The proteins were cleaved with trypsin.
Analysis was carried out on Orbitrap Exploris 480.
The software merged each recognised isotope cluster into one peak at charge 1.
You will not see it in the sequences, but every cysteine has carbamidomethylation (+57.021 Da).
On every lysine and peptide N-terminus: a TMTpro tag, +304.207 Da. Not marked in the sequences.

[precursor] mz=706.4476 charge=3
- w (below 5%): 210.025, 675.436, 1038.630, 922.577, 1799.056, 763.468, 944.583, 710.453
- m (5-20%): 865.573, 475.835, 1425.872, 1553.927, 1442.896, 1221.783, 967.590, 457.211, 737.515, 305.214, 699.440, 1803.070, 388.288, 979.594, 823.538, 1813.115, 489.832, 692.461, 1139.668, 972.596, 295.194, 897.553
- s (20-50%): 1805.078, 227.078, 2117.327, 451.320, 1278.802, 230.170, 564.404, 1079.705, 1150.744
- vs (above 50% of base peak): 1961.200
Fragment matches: {"451.320": "y1", "564.404": "y2", "692.461": "y3", "967.590": "y6", "1038.630": "y7", "1139.668": "y8", "737.515": "b1", "865.573": "b2", "489.832": "b3^2+", "1079.705": "b4", "1150.744": "b5", "1221.783": "b6", "1278.802": "b7", "1425.872": "b8", "1553.927": "b9", "675.436": "y3-NH3", "2117.327": "prec", "305.214": "cleaved tag"}
Candidates:
  KQLTAAGFQLK - 99%
Chemical formula: C79[13C]21H168N18[15N]6O24; Monoisotopic mass: 2116.3190 Da; Matched intensity: 46%; Bonds covered: 10 of 10; Order not shown by the fragments: none